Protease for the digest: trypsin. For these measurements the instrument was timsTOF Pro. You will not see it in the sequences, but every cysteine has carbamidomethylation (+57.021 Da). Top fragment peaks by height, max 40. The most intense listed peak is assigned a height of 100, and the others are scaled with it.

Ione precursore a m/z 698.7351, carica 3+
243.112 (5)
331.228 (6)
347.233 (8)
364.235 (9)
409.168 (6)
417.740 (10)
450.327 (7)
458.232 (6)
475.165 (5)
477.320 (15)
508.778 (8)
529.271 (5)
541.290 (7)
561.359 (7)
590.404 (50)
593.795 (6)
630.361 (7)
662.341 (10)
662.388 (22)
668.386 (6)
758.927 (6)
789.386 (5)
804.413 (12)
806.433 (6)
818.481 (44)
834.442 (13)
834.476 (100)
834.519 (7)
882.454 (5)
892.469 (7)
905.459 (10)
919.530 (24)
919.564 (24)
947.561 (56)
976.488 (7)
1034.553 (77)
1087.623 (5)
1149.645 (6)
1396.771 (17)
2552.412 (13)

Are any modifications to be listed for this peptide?
None.

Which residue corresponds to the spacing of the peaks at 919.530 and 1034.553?
The match is aspartate (D): gap 115.023, residue mass 115.027.

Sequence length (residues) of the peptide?
Its length is 19 residues.

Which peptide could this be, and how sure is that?
HLLIIEDIIDTGVTMVALK (almost certain)

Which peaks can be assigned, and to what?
[(834.476, "b7"), (1034.553, "y10"), (947.561, "b8"), (590.404, "b5"), (818.481, "y8"), (919.564, "a8"), (919.530, "y9"), (662.388, "y6"), (477.320, "b4"), (417.740, "b7++"), (364.235, "b3"), (508.778, "y10-H2O++"), (331.228, "y3")]

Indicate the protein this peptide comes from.
Hypoxanthine phosphoribosyltransferase (EDS130_LOCUS19113, A0A814YKE1, Adineta ricciae), residues 143 to 161 (not unique: other genes encoding it, 1).